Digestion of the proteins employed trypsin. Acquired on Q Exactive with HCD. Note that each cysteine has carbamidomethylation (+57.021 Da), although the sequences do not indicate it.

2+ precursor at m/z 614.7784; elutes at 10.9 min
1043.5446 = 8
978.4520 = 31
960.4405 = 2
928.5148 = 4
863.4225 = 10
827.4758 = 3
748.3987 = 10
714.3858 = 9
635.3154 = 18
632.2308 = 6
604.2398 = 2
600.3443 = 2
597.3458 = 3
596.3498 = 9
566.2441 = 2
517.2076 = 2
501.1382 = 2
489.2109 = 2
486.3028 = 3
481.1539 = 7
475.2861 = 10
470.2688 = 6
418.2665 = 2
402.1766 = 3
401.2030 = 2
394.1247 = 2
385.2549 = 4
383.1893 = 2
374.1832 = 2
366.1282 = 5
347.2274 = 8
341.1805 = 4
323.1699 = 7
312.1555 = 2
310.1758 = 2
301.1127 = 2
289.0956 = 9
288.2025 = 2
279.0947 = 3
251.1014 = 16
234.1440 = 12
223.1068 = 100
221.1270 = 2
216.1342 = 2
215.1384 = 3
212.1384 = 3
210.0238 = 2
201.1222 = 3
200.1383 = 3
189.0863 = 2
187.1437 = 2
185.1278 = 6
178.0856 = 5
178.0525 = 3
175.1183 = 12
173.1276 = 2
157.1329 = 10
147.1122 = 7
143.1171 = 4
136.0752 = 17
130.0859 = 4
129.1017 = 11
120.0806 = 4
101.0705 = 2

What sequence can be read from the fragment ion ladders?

Neutral mass 1227.542 Da (precursor m/z 614.7784, 2+).

y ladder (C-terminus first), start = water + proton (19.018):
y1 147.1122: +128.0944 = K
y2 234.1440: +87.0318 = S
y3 347.2274: +113.0834 = L/I
y4 418.2665: +71.0391 = A
y5 475.2861: +57.0196 = G
y6 635.3154: +160.0293 = C(+57.02)
y7 748.3987: +113.0833 = L/I
y8 863.4225: +115.0238 = D
y9 978.4520: +115.0295 = D
Delta mass, final y ion to intact peptide (MH+): 250.10 = a gap that fits S + Y (order open)

The b ions, taken from the N-terminus, build up from a proton (1.007):
b2 251.1014: +250.0941 = a gap that fits S + Y (order open)
b3 366.1282: +115.0268 = D
b4 481.1539: +115.0257 = D

What the steps support is [250.0941]DDLCGALSK; they leave the rest open. L stands for leucine or isoleucine, which have the same mass.

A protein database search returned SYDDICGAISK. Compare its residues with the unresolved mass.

250.0941: SY, 250.095 by calculation
Its calculated mass is 1227.544 Da, and the precursor gives 1227.542.

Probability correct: 99%
Identified fragments: y1 (147.11), y2 (234.14), y3 (347.23), y4 (418.27), y5 (475.29), y6 (635.32), y7 (748.40), y8 (863.42), y9 (978.45), b2 (251.10), b3 (366.13), b4 (481.15), y1-H2O (129.10), y1-NH3 (130.09), y2-H2O (216.13), y9-H2O (960.44), a2 (223.11), AI-CO internal (157.13), IS-CO internal (173.13), AI internal (185.13), IS internal (201.12), YD internal (279.09), CGA internal (289.10), YDD internal (394.12), ICGA internal (402.18), imm. Y (136.08)